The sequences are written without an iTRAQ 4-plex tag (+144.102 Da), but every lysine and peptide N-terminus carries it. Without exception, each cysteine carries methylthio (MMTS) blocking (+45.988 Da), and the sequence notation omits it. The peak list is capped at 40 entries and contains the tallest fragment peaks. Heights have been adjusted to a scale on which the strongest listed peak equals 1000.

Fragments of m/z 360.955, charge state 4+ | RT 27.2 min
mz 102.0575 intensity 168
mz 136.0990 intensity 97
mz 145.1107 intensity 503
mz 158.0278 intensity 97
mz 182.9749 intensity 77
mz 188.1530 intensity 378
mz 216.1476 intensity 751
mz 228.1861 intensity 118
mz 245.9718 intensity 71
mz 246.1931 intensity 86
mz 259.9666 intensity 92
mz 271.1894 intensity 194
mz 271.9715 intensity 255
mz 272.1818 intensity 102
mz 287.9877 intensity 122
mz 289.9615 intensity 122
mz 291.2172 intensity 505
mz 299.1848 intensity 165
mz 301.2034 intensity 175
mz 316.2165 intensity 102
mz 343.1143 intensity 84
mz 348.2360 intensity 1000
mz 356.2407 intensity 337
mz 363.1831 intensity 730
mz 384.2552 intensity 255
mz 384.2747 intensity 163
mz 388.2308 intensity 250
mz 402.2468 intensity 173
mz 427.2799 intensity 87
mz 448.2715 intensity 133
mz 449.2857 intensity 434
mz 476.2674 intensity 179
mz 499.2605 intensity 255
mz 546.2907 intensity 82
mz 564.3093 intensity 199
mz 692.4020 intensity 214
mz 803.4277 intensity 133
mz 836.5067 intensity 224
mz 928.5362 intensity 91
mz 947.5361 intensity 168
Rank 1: AM[+15.9949]LEKDTGK
Est. probability: 99%
Mods: oxidation on M2
Elemental formula: C53[13C]9H109N14[15N]3O19S
Intensity explained: 64%
Bond coverage: 8 of 8
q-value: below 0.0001
Protein's organism: Acidithiobacillus ferrooxidans
Measured neutral mass: 1439.791 Da
Residues whose order the peaks leave open: none
Peak identities:
348.2360	y2
216.1476	b1
363.1831	b2
291.2172	y1
145.1107	intact tag
449.2857	y3
188.1530	a1
388.2308	internal KD
836.5067	y5
564.3093	y4
476.2674	b3
402.2468	internal EK
947.5361	y6-18
299.1848	b2-64
448.2715	a3
928.5362	b6-64
546.2907	y4-18

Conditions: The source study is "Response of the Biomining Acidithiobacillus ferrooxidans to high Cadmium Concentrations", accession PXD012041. The sample material stems from Acidithiobacillus ferrooxidans ATCC 53993. Sample conditions: strain: ATCC 53993; material: cells; itraq mix: control (114), adapted to 100 mM CdSO4 (115), 60 min shock in 75 mM CdSO4 (116). Protein digestion was performed with trypsin. The mass spectrometer used for acquisition was TripleTOF 5600.